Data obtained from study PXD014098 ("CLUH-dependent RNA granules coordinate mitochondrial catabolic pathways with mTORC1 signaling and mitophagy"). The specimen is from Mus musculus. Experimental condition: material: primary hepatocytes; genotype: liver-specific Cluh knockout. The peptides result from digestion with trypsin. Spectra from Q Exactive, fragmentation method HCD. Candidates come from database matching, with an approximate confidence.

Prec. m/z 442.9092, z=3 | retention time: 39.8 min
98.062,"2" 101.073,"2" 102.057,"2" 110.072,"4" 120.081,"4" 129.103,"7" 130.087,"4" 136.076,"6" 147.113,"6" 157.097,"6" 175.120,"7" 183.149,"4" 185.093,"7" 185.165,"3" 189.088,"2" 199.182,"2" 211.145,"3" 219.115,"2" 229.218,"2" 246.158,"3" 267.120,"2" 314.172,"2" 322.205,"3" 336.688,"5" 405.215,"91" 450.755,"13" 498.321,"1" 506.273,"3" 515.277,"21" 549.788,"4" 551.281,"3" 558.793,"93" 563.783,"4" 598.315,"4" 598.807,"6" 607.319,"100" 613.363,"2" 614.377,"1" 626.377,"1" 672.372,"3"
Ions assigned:
101.073	imm. Q
102.057	imm. E
157.097	internal PS-CO
175.120	y1
183.149	a2
185.093	internal PS
211.145	b2
246.158	y2
322.205	y5^2+
405.215	y10^3+
450.755	y7^2+
498.321	y4-NH3
506.273	y8-H2O^2+
515.277	y8^2+
549.788	y9-H2O^2+
558.793	y9^2+
598.315	y10-H2O^2+
598.807	y10-NH3^2+
607.319	y10^2+
626.377	y5-NH3
Ranking:
- IPSEQEQLRAR, 99%
Formula: C55H95N19O19
Explained intensity: 85%
Bonds covered: 7 of 10
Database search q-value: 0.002
Protein's organism: Mus musculus